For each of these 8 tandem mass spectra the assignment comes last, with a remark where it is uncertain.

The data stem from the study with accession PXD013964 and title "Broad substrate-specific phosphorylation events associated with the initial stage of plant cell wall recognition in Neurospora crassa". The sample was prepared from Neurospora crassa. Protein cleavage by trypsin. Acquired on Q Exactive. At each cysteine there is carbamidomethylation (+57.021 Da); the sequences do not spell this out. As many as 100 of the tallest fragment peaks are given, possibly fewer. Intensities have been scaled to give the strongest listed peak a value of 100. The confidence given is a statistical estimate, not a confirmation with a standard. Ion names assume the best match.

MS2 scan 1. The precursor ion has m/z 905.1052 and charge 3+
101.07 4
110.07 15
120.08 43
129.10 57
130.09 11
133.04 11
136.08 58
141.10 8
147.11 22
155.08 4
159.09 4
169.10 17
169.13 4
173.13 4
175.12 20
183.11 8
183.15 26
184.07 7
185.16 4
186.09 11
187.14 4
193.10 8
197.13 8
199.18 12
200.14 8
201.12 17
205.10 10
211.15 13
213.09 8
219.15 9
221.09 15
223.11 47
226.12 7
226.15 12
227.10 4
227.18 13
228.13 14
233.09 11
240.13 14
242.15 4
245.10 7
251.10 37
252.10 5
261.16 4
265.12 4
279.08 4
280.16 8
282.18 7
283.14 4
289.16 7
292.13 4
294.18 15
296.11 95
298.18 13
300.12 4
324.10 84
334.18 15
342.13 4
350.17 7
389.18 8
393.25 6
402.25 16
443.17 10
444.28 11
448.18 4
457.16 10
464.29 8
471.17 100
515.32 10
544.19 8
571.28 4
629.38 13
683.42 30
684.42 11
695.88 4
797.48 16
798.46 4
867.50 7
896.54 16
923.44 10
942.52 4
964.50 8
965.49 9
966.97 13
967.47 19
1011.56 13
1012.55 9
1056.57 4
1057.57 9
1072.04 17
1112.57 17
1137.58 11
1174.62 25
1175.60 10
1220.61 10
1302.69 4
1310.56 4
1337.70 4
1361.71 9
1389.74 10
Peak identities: 120.08 [imm(F)]; 133.04 [a1]; 136.08 [imm(Y)]; 141.10 [internal-PA-28]; 169.10 [internal-PA]; 169.13 [internal-VP-28]; 173.13 [internal-IS-28]; 175.12 [y1]; 183.11 [internal-IS-18]; 183.15 [internal-PI-28]; 197.13 [internal-VP]; 199.18 [internal-II-28]; 200.14 [internal-IN-28]; 201.12 [internal-IS]; 211.15 [internal-PI]; 213.09 [internal-PD]; 227.18 [internal-II]; 228.13 [internal-IN]; 280.16 [internal-PIS-18]; 282.18 [internal-PAI]; 283.14 [internal-NPA]; 289.16 [y2]; 296.11 [a2]; 298.18 [internal-PIS]; 300.12 [internal-SPD]; 324.10 [b2]; 342.13 [internal-PDE]; 402.25 [y3]; 443.17 [a3]; 457.16 [internal-PDED]; 471.17 [b3]; 515.32 [y4]; 544.19 [internal-PDEDS]; 683.42 [y6]; 797.48 [y7]; 896.54 [y8]; 923.44 [y16^2+]; 966.97 [y17^2+]; 1011.56 [y9]; 1072.04 [y19^2+]; 1112.57 [y20-18^2+]; 1174.62 [y10]; 1389.74 [y12]
Possible sequences:
* CYFVPISPDEDSKYDVNPAIINR via the M+1 peak: 0.99
PTMs: only the fixed ones | Backbone bonds with an ion: 15 of 22 | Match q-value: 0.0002 | Species: Neurospora crassa | Measured neutral mass: 2712.294 Da (M+1 peak)

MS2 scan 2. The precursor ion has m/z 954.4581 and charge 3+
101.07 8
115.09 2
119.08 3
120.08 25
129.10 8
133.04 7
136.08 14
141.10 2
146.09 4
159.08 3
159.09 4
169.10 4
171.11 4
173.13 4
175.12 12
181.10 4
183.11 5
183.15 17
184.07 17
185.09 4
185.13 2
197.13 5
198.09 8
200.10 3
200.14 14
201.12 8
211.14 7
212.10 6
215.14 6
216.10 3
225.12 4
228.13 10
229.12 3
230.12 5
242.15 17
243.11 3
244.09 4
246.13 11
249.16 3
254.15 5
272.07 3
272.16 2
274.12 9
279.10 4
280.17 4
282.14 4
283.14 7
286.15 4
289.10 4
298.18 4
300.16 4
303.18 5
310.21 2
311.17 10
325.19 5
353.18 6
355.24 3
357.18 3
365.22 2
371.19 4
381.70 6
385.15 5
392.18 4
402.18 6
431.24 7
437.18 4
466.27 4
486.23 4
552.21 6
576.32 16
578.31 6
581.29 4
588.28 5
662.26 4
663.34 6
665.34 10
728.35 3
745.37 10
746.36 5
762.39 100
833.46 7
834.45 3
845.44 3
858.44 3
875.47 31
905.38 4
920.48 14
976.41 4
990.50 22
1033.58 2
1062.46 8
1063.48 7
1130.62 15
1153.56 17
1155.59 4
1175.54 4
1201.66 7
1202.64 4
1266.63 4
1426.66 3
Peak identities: 101.07 [imm(Q)]; 120.08 [imm(F)]; 133.04 [imm(C(cam))]; 136.08 [imm(Y)]; 159.08 [internal-AS]; 171.11 [internal-LG]; 173.13 [internal-SI-28]; 175.12 [y1]; 183.11 [internal-SI-18]; 183.15 [internal-LP-28]; 185.09 [internal-PS]; 185.13 [internal-LA]; 200.14 [a2]; 201.12 [internal-SI]; 211.14 [internal-LP]; 228.13 [b2]; 229.12 [internal-DL]; 242.15 [internal-LQ]; 246.13 [internal-CL-28]; 254.15 [internal-LAS-18]; 272.16 [internal-LAS]; 274.12 [internal-CL]; 279.10 [internal-YD]; 280.17 [internal-LPS-18]; 286.15 [y2-17]; 289.10 [internal-QC]; 298.18 [internal-LPS]; 303.18 [y2]; 355.24 [internal-ILQ]; 381.70 [y6^2+]; 392.18 [internal-LYD]; 431.24 [y3]; 437.18 [internal-CYL]; 486.23 [b5]; 552.21 [internal-CLYD]; 578.31 [y4]; 588.28 [internal-PSFQQ]; 665.34 [y5]; 745.37 [y6-17]; 762.39 [y6]; 858.44 [y7-17]; 875.47 [y7]; 905.38 [b8-17]; 976.41 [b9-17]; 990.50 [y8]; 1062.46 [b10-18]; 1153.56 [y9]; 1175.54 [b11-18]
Possible sequences:
* NLGNSCYLASILQCLYDLPSFQQR via the M+1 peak: 0.60
* NLGNSCYLASILQ(+0.98)CLYDLPSFQQR: 0.35
A deamidated peptide is hard to tell from a heavier isotope of the unmodified one.
Species: Neurospora crassa | Measured neutral mass: 2860.352 Da (M+1 peak)

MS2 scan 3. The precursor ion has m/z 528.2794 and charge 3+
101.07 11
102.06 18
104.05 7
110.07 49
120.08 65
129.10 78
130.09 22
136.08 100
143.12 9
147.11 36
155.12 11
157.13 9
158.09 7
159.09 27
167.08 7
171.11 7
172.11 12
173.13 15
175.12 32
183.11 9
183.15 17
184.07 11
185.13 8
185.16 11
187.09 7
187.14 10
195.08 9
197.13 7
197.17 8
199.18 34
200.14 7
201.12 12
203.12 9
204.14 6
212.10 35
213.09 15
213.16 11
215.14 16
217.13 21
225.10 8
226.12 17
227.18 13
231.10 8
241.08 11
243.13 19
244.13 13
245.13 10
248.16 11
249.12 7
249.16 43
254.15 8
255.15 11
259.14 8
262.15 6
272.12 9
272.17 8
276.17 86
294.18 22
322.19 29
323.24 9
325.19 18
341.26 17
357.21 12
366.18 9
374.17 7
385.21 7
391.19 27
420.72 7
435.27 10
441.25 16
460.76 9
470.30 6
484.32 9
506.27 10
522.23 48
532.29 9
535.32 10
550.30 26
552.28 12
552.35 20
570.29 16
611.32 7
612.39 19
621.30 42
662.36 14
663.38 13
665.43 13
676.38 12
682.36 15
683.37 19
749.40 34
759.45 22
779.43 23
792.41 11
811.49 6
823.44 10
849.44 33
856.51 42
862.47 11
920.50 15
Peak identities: nothing assigned
Possible sequences: unassigned
Measured neutral mass: 1581.816 Da

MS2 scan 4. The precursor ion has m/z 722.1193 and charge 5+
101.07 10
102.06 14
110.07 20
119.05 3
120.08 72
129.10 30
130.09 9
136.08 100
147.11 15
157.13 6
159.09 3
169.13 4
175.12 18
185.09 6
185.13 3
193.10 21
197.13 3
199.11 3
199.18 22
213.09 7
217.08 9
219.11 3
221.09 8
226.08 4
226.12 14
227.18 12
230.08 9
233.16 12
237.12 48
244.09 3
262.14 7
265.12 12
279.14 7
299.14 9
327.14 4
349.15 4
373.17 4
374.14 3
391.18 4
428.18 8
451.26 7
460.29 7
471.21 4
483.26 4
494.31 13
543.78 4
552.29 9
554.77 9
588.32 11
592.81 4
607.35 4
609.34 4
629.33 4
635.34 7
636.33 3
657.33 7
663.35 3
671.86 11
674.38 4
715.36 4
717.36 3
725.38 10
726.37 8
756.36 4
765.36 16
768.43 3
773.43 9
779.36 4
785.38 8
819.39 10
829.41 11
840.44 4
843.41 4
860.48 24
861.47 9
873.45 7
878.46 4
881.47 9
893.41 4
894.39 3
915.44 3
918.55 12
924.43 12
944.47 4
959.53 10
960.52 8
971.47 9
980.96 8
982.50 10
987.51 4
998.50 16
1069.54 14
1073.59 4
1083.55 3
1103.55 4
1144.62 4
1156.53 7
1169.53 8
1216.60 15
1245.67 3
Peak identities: 101.07 [imm(Q)]; 102.06 [imm(E)]; 110.07 [imm(H)]; 120.08 [imm(F)]; 129.10 [y1-18]; 130.09 [y1-17]; 136.08 [imm(Y)]; 147.11 [y1]; 159.09 [imm(W)]; 230.08 [internal-GGD]; 237.12 [a2]; 262.14 [y2]; 265.12 [b2]; 373.17 [y3-18]; 391.18 [y3]; 428.18 [b3]; 785.38 [y13^2+]; 819.39 [y6]; 915.44 [y15-18^2+]; 924.43 [y15^2+]; 980.96 [y16^2+]
Possible sequences:
* TYYYQNESGYGGDFIYDHAEGDKINWKEDK via the M+1 peak: 0.50
* TYYYQN(+0.98)ESGYGGDFIYDHAEGDKINWKEDK: 0.30
* TYYYQ(+0.98)NESGYGGDFIYDHAEGDKINWKEDK: 0.05
A deamidated peptide is hard to tell from a heavier isotope of the unmodified one.
Species: Neurospora crassa | Measured neutral mass: 3605.560 Da (M+1 peak)

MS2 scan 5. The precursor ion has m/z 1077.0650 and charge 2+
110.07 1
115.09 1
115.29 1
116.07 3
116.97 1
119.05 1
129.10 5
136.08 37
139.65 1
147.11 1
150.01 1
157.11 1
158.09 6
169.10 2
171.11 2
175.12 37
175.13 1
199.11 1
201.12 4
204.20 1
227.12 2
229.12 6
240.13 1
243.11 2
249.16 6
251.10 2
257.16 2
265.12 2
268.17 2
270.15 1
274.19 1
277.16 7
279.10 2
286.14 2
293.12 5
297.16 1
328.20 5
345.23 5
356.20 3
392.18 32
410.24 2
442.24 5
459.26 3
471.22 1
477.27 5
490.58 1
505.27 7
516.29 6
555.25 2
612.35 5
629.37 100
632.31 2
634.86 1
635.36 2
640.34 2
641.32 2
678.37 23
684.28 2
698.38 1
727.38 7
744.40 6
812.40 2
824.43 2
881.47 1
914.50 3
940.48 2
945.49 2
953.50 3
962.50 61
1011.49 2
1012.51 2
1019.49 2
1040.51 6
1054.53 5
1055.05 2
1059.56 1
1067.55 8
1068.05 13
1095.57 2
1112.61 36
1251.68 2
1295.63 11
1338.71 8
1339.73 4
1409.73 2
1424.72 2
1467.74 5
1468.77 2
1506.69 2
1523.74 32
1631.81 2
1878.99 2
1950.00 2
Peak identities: 136.08 [imm(Y)]; 157.11 [y1-18]; 158.09 [y1-17]; 171.11 [internal-AV]; 175.12 [y1]; 199.11 [internal-PT]; 201.12 [a2]; 229.12 [b2]; 243.11 [internal-GNA]; 249.16 [internal-YL-28]; 251.10 [internal-DY-28]; 257.16 [y2-17]; 265.12 [internal-YE-28]; 270.15 [internal-PTA]; 274.19 [y2]; 277.16 [internal-YL]; 279.10 [internal-DY]; 286.14 [internal-AVD]; 293.12 [internal-YE]; 328.20 [y3-17]; 345.23 [y3]; 356.20 [internal-LGNA]; 392.18 [b3]; 442.24 [y4-17]; 459.26 [y4]; 477.27 [a4]; 505.27 [b4]; 516.29 [y5]; 555.25 [internal-DYLY]; 612.35 [y6-17]; 629.37 [y6]; 634.86 [y12^2+]; 635.36 [y12^2+ isotope]; 678.37 [y13^2+]; 727.38 [y7-17]; 744.40 [y7]; 824.43 [y15^2+]; 914.50 [y9]; 953.50 [y17-18^2+]; 962.50 [y17^2+]; 1011.49 [y18-17^2+]; 1012.51 [a8]; 1040.51 [b8]; 1067.55 [parent-18^2+]; 1068.05 [parent-17^2+]; 1095.57 [y11-17]; 1112.61 [y11]; 1251.68 [y12-17]; 1338.71 [y13-17]; 1467.74 [y14-17]; 1523.74 [b13]
Possible sequences:
* LDYLYESRPTAVDLGNAVR via the M+1 peak: 0.99
PTMs: none | Backbone bonds with an ion: 14 of 18 | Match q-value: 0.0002 | Species: Neurospora crassa | Measured neutral mass: 2152.115 Da (M+1 peak)

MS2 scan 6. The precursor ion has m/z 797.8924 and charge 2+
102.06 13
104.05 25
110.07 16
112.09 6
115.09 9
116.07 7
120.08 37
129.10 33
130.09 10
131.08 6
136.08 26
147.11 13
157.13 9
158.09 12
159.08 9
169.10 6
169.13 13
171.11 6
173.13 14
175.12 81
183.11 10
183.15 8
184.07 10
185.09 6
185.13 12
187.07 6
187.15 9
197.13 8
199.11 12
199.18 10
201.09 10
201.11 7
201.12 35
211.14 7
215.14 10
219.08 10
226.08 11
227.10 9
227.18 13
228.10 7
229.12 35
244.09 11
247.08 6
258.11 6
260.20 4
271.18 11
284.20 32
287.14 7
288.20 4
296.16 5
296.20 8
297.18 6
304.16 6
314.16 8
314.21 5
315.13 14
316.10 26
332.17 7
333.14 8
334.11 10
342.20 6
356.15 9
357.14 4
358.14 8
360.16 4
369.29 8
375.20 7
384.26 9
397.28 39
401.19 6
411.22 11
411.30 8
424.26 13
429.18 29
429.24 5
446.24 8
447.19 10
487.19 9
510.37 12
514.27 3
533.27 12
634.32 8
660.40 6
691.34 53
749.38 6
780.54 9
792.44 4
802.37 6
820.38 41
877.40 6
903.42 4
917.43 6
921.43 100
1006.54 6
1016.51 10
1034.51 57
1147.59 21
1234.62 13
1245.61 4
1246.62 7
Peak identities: 102.06 [imm(E)]; 104.05 [imm(M)]; 112.09 [imm(R-17)]; 131.08 [internal-GT-28]; 158.09 [y1-17]; 159.08 [internal-GT]; 175.12 [y1]; 187.07 [internal-EG]; 187.15 [internal-LT-28]; 197.13 [internal-LT-18]; 199.18 [internal-LL-28]; 201.09 [internal-AE]; 201.12 [a2]; 215.14 [internal-LT]; 219.08 [internal-MS]; 227.18 [internal-LL]; 229.12 [b2]; 247.08 [internal-DM]; 287.14 [y2-17]; 296.20 [internal-SLL-18]; 304.16 [y2]; 314.21 [internal-SLL]; 316.10 [internal-DMS-18]; 332.17 [a3]; 334.11 [internal-DMS]; 360.16 [b3]; 375.20 [y3]; 429.18 [b4-18]; 446.24 [y4]; 447.19 [b4]; 533.27 [y5]; 634.32 [y6]; 691.34 [y7]; 802.37 [y8-18]; 820.38 [y8]; 903.42 [y9-18]; 921.43 [y9]; 1016.51 [y10-18]; 1034.51 [y10]; 1147.59 [y11]; 1234.62 [y12]
Possible sequences:
* IDMSLLTEGTSAAER via the M+1 peak: 0.99
PTMs: none | Backbone bonds with an ion: 13 of 14 | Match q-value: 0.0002 | Species: Neurospora crassa | Measured neutral mass: 1593.770 Da (M+1 peak)

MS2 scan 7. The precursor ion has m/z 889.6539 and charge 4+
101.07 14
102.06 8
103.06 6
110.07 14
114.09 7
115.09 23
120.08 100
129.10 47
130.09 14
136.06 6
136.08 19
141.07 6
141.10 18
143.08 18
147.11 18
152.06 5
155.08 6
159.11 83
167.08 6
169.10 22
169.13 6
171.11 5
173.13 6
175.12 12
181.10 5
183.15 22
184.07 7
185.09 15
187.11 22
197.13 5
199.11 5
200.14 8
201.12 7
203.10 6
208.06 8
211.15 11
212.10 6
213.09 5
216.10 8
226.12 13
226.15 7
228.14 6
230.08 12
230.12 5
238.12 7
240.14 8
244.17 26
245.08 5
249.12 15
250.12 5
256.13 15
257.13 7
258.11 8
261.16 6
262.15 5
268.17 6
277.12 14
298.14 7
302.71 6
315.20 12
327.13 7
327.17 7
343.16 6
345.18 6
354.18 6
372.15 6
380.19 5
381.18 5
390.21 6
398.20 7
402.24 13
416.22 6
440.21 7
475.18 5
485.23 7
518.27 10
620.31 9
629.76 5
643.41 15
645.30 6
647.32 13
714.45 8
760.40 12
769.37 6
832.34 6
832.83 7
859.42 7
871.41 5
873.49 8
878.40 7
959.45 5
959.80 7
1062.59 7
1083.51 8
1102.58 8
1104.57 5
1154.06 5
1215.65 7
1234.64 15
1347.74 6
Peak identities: 101.07 [imm(Q)]; 102.06 [imm(E)]; 120.08 [imm(F)]; 129.10 [y1-18]; 130.09 [y1-17]; 136.08 [imm(Y)]; 147.11 [y1]; 159.11 [a2]; 169.10 [b2-18]; 187.11 [b2]; 212.10 [internal-PGG]; 230.08 [internal-GDG]; 238.12 [internal-PTG-18]; 256.13 [internal-PTG]; 327.17 [internal-APTG]; 343.16 [internal-LGDG]; 398.20 [internal-QAPT]; 643.41 [y6]; 714.45 [y7]; 1062.59 [y10]; 1234.64 [y12]; 1347.74 [y13]
Possible sequences:
* SVFEES(+79.97)PPGGRSDYDDEFLLGDGYQAPTGLKK via the M+1 peak: 0.45
* SVFEESPPGGRSDY(+79.97)DDEFLLGDGYQAPTGLKK via the M+1 peak: 0.05
Same sequence; the site is what is uncertain.
Measured neutral mass: 3554.586 Da (M+1 peak)

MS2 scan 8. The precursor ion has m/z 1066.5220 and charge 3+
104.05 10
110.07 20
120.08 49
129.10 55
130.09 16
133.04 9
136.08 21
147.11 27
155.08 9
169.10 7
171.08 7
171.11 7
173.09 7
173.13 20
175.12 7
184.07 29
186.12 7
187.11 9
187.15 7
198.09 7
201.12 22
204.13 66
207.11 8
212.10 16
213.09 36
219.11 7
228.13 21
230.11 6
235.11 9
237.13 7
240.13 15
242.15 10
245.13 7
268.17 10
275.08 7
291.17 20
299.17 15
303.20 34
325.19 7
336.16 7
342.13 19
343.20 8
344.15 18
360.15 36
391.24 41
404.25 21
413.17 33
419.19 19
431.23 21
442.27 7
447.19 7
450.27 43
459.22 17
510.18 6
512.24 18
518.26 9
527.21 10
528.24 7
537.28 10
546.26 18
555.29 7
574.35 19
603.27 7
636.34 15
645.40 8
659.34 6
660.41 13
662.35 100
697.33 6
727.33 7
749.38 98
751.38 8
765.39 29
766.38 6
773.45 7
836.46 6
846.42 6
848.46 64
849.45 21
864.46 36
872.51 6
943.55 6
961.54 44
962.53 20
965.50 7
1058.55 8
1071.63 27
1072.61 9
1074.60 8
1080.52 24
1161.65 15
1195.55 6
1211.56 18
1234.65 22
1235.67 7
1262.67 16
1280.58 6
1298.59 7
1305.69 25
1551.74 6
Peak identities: 104.05 [imm(M)]; 110.07 [imm(H)]; 120.08 [imm(F)]; 129.10 [y1-18]; 130.09 [y1-17]; 133.04 [imm(C(cam))]; 147.11 [y1]; 155.08 [internal-AT-18]; 173.09 [internal-AT]; 173.13 [internal-VT-28]; 186.12 [y2-18]; 187.11 [y2-17]; 201.12 [internal-VT]; 204.13 [y2]; 207.11 [internal-SF-28]; 213.09 [internal-PD]; 228.13 [b2]; 235.11 [internal-SF]; 237.13 [internal-HV]; 275.08 [internal-GGC]; 299.17 [b3]; 303.20 [y3]; 336.16 [internal-SFT]; 360.15 [internal-PDF]; 419.19 [internal-DFVG]; 447.19 [internal-VTDM]; 450.27 [y4]; 459.22 [internal-PDFV]; 537.28 [b5]; 636.34 [b6]; 662.35 [y6]; 749.38 [y7]; 765.39 [b7]; 848.46 [y8]; 864.46 [b8]; 961.54 [y9]; 965.50 [b9]; 1080.52 [b10]; 1161.65 [y11]; 1280.58 [b12-18]; 1298.59 [b12]
Possible sequences:
* LNATHVEVTDMSGGCGASFTSLIVSPDFVGK via the M+1 peak: 0.99
PTMs: only the fixed ones | Backbone bonds with an ion: 18 of 30 | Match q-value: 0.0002 | Species: Neurospora crassa | Measured neutral mass: 3196.544 Da (M+1 peak)